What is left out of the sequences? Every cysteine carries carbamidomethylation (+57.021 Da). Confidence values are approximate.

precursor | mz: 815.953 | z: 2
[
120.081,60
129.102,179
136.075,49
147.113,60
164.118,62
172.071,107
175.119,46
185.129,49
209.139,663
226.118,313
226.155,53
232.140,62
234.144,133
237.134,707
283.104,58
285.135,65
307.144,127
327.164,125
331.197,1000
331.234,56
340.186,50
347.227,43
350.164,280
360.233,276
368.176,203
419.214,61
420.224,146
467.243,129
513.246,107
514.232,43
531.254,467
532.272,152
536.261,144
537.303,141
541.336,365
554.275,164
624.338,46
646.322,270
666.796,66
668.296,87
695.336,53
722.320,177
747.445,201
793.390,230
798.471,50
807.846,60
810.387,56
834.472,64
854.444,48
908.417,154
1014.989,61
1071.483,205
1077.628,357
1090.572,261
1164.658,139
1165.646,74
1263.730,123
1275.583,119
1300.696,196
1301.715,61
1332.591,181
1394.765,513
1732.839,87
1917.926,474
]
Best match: HVMVSPPKVDPIPSK [secure]
Mods: none
Elemental formula: C74H123N19O20S
Calculated monoisotopic mass: 1629.8912 Da
Explained intensity: 52%
Bonds covered: 8 of 14
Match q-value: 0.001
Protein match: Calponin-homology (CH) domain-containing protein (NEMVEDRAFT_v1g239614, A7RNL3)
Observed mass: 1629.891 Da
Specificity: one end was not made by the enzyme
Residues whose order the peaks leave open: H1-V2, P6-D10, P11-I12
Assigned peaks:
| m/z | ion |
|---|---|
| 147.113 | y1 |
| 234.144 | y2 |
| 331.197 | y3 |
| 541.336 | y5 |
| 1077.628 | y10 |
| 1164.658 | y11 |
| 1263.730 | y12 |
| 1394.765 | y13 |
| 237.134 | b2 |
| 368.176 | b3 |
| 467.243 | b4 |
| 554.275 | b5 |
| 1090.572 | b10 |
| 1300.696 | b12 |
| 129.102 | y1-H2O |
| 350.164 | b3-H2O |
| 536.261 | b5-H2O |
| 209.139 | a2 |
| 226.155 | int. PK |
| 537.303 | int. PPKVD |

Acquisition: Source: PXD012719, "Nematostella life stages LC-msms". The material is from Nematostella vectensis. Cleaved with trypsin. The peptides were measured on Q Exactive. The software merged each recognised isotope cluster into one peak at charge 1.